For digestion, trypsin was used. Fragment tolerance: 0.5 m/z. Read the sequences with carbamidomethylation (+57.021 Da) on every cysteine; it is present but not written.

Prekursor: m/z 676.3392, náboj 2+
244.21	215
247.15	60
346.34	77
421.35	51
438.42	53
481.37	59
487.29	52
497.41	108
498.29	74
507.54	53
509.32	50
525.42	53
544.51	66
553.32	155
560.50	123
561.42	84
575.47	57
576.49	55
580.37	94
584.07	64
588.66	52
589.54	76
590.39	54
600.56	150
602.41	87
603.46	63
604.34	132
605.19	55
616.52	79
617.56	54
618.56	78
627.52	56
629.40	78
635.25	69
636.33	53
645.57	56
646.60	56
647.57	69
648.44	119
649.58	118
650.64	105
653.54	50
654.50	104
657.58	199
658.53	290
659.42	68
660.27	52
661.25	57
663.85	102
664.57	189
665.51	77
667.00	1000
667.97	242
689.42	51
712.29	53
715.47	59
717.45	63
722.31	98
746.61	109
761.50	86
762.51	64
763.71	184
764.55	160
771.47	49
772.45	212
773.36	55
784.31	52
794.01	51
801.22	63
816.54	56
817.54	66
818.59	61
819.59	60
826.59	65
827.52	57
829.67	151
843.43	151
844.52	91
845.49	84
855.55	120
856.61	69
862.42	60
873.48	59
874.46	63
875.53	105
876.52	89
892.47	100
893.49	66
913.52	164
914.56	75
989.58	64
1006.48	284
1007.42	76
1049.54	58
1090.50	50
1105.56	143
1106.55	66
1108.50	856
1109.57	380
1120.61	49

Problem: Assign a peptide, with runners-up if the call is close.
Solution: FVVYADCPGVPK, probability 0.99

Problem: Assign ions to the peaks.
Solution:
* 244.21 = y2
* 247.15 = b2
* 346.34 = b3
* 481.37 = a4
* 497.41 = y5
* 509.32 = b4
* 553.32 = y10++
* 580.37 = b5
* 667.00 = p-H2O++
* 772.45 = y7
* 773.36 = y7 isotope
* 843.43 = y8
* 844.52 = y8 isotope
* 855.55 = b7
* 856.61 = b7 isotope
* 1006.48 = y9
* 1007.42 = y9 isotope
* 1090.50 = b10-H2O
* 1105.56 = y10
* 1106.55 = y10 isotope
* 1108.50 = b10
* 1109.57 = b10 isotope